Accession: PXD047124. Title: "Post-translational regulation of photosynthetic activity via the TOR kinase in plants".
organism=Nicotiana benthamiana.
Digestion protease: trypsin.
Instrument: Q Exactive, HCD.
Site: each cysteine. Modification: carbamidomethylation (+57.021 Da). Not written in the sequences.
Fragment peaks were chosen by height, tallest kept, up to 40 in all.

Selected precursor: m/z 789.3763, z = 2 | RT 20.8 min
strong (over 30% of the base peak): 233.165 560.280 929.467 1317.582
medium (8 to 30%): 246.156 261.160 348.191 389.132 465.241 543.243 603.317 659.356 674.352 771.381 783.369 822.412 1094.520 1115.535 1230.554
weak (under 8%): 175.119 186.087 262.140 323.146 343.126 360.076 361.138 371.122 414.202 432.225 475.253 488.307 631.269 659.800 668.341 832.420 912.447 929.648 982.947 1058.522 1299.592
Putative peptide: FLSDGQ(deam)PGTAQNVDK
How sure: 99%
PTMs: deamidation on Q6; Chemical formula: C67H104N18O26; Precursor mass error: +0.7 ppm; Matched intensity: 63%; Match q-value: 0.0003; Measured neutral mass: 1576.738 Da
Annotation:
y2: 262.140
y4: 475.253
y5: 603.317
y6: 674.352
y8: 832.420
y9: 929.467
y9++: 465.241
y10: 1058.522
y11: 1115.535
y12: 1230.554
y13: 1317.582
b2: 261.160
b3: 348.191
y9-NH3: 912.447
b6-H2O: 631.269
b13-NH3: 1299.592
a2: 233.165
SDGQ(deam) internal: 389.132